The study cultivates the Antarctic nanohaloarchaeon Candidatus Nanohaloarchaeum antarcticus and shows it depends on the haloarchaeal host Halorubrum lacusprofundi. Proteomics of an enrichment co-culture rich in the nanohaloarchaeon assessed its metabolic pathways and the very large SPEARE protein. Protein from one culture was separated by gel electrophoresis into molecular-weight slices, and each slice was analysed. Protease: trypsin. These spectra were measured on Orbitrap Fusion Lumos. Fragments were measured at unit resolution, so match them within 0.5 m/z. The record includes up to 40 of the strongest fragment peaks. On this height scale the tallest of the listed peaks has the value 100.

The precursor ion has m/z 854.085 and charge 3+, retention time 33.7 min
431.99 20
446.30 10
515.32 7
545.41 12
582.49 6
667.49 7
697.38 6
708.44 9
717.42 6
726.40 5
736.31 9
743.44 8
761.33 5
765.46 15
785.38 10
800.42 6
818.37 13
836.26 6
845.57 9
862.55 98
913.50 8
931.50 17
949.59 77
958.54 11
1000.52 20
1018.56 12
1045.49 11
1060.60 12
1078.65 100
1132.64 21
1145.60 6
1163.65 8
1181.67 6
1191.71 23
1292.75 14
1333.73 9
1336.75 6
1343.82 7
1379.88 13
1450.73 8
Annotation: 431.99 [y8^2]; 446.30 [y4]; 515.32 [b5]; 545.41 [y5]; 708.44 [y6]; 717.42 [b7]; 765.46 [y7]; 800.42 [b8-H2O]; 818.37 [b8]; 845.57 [y8-NH3]; 862.55 [y8]; 913.50 [b9-H2O or y17-H2O^2]; 931.50 [b9]; 949.59 [y9]; 1000.52 [b10-H2O]; 1018.56 [b10]; 1060.60 [y10-H2O]; 1078.65 [y10]; 1163.65 [b11-H2O]; 1181.67 [b11]; 1191.71 [y11]; 1292.75 [y12]; 1379.88 [y13]
Candidates: {"AVSQESDTLSYSTIESPGYVGTIR": "confident, 99%"}
PTMs: none | Calculated monoisotopic mass: 2559.2340 Da | Share of listed intensity explained: 79% | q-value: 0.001 | Observed mass: 2559.233 Da | Stretches of unproven order: A1-E5, S6-D7, G21-R24